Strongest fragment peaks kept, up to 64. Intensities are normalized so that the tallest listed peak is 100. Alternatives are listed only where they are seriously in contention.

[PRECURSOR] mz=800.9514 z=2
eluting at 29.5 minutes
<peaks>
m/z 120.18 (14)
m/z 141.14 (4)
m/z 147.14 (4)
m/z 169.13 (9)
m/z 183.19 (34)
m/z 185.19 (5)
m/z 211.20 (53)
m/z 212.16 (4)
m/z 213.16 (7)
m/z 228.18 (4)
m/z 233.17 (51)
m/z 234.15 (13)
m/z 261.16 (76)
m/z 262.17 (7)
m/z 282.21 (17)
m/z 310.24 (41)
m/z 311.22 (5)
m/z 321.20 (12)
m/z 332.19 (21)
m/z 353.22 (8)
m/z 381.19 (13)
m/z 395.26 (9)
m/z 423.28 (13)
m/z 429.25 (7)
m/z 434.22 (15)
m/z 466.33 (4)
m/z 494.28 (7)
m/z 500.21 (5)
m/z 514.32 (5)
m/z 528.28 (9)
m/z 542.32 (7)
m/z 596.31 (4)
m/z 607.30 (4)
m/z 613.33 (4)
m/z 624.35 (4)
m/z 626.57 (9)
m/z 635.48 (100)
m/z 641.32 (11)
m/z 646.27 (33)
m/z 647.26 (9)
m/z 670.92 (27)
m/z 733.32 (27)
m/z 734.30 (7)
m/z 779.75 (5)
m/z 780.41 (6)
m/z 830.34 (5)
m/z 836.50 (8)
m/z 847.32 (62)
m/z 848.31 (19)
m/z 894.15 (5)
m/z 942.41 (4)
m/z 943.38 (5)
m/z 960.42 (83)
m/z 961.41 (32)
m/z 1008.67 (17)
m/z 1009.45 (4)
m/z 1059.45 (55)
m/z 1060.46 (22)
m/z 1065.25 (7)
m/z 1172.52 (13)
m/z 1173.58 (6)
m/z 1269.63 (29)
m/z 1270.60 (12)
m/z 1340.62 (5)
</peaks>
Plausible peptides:
  IFAPLVINSPDLSSK, probability 0.99
Mods: none
Explained intensity: 70%
Bond coverage: 11 of 14
Taxon: Drosophila melanogaster
Residues the ladder does not order: I1-F2, P10-D11
Annotation: 120.18: F immonium, 147.14: y1, 233.17: a2, 261.16: b2, 321.20: y3, 332.19: b3, 429.25: b4, 434.22: y4, 514.32: a5, 542.32: b5, 613.33: a6, 624.35: b6-NH3, 635.48: y12²⁺, 641.32: b6, 646.27: y6, 647.26: y6 M+1, 670.92: y13²⁺, 733.32: y7, 734.30: y7 M+1, 830.34: y8-NH3, 847.32: y8, 848.31: y8 M+1, 942.41: y9-H2O, 943.38: y9-NH3, 960.42: y9, 961.41: y9 M+1, 1059.45: y10, 1060.46: y10 M+1, 1172.52: y11, 1173.58: y11 M+1, 1269.63: y12, 1270.60: y12 M+1, 1340.62: y13

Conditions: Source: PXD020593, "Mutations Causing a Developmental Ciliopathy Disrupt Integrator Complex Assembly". The study covers Drosophila melanogaster and Homo sapiens. Sample conditions: strain: S2. The proteins were cleaved with trypsin. For these measurements the instrument was Orbitrap Fusion. Low-resolution MS/MS; allow 0.5 m/z on fragment masses.